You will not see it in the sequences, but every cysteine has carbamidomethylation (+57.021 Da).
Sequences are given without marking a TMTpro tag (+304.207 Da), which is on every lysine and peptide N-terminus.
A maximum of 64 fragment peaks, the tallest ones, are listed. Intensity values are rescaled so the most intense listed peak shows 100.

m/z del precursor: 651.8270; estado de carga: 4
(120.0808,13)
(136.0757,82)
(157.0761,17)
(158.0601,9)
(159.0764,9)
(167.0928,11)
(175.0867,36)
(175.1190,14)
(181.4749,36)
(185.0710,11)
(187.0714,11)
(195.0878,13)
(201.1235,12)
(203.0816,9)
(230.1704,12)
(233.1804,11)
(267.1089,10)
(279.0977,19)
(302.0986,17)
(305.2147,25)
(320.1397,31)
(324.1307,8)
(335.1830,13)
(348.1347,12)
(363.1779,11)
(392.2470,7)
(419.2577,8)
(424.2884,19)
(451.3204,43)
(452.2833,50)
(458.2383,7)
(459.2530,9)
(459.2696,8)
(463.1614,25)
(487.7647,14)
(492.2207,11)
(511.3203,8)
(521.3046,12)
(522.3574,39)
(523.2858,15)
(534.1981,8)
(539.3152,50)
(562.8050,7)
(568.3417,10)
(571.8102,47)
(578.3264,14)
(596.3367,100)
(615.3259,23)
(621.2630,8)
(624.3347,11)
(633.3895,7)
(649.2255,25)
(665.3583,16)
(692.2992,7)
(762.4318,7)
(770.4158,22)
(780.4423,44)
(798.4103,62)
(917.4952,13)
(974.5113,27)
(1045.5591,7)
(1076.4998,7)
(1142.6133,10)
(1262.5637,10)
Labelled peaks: [(451.32, "y1"), (522.36, "y2"), (780.44, "y4"), (917.50, "y5"), (459.25, "y5 2+"), (487.76, "y6 2+"), (1045.56, "y7"), (523.29, "y7 2+"), (1142.61, "y8"), (571.81, "y8 2+"), (615.33, "y9 2+"), (452.28, "b1"), (539.32, "b2"), (596.34, "b3"), (798.41, "b4"), (1076.50, "b6"), (1262.56, "b8"), (633.39, "y3-H2O"), (762.43, "y4-H2O"), (562.81, "y8-H2O 2+"), (521.30, "b2-H2O"), (578.33, "b3-H2O"), (424.29, "a1"), (511.32, "a2"), (568.34, "a3"), (770.42, "a4"), (159.08, "DA-CO internal"), (167.09, "GH-CO internal"), (187.07, "DA internal"), (195.09, "GH internal"), (201.12, "LS internal"), (267.11, "HE internal"), (279.10, "YD internal"), (302.10, "DAD internal"), (324.13, "GHE internal"), (363.18, "PAGH internal"), (492.22, "PAGHE internal"), (621.26, "PAGHEE internal"), (120.08, "imm. F"), (136.08, "imm. Y"), (305.21, "cleaved tag")]
Best hit: FSGW(+15.99)YDADLSPAGHEEAK
Confidence in the match: very likely, 90%
Chemical formula: C105[13C]14H172N24[15N]4O37 | Error: -0.0 ppm | Share of listed intensity explained: 72% | Backbone bonds with an ion: 14 of 17

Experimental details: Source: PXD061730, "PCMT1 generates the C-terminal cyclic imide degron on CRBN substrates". Species listed for the study: Homo sapiens and Mus musculus. Sample details: run type: fraction series; material: hippocampus; tmt channels: wild type and Crbn knockout mice (4 each); fraction: 7. The proteins were cleaved with trypsin. Instrument = Orbitrap Eclipse; fragmentation = HCD.